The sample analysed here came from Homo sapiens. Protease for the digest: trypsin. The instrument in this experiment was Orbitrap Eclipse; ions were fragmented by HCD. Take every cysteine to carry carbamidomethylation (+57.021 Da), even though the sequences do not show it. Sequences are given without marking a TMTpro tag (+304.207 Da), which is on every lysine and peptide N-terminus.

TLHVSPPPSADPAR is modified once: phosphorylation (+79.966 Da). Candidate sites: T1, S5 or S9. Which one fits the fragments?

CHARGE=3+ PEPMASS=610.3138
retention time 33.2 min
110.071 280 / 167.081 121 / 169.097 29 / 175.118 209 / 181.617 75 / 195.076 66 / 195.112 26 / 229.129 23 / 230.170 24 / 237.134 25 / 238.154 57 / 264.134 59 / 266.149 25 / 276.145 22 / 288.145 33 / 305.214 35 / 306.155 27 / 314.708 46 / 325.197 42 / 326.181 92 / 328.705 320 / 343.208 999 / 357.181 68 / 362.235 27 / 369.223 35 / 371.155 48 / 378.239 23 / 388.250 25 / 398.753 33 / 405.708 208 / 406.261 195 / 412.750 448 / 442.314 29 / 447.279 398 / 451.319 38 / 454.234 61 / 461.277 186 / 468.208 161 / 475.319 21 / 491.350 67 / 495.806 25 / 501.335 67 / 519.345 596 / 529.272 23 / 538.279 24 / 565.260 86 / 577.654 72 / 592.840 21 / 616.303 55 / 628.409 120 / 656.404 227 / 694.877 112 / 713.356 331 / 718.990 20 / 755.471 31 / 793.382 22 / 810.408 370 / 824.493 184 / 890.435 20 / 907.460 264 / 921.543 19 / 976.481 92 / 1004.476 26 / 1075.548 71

S5 accounts for b3²⁺ at 328.705, b2 at 519.345 and b3 at 656.404, which T1 cannot do. Evidence: y7 at 713.356, y8 at 810.408 and y9 at 907.460. Fits S5. Does not fit S9. The peptide is TLHVS(+79.97)PPPSADPAR, with the modification on S5.

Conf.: 99%
Identified fragments: 110.071 imm H; 169.097 PA internal; 175.118 y1; 195.112 PP internal; 229.129 y2-NH3; 237.134 HV internal; 305.214 tag ion; 325.197 y3-H2O; 326.181 y3-NH3; 328.705 b3²⁺; 343.208 y3; 357.181 y7²⁺; 371.155 PSAD internal; 378.239 b4²⁺; 405.708 y8²⁺; 406.261 b1; 412.750 b5-H3PO4²⁺; 454.234 y9²⁺; 461.277 b6-H3PO4²⁺; 468.208 PPSAD internal; 491.350 a2; 501.335 b2-H2O; 519.345 b2; 529.272 y5; 538.279 y11-H3PO4²⁺; 565.260 PPPSAD internal; 577.654 precursor-H3PO4³⁺; 616.303 y6; 628.409 a3; 656.404 b3; 694.877 b11-H3PO4²⁺; 713.356 y7; 755.471 b4; 793.382 y8-NH3; 810.408 y8; 824.493 b5-H3PO4; 890.435 y9-NH3; 907.460 y9; 921.543 b6-H3PO4; 976.481 y10-H3PO4; 1075.548 y11-H3PO4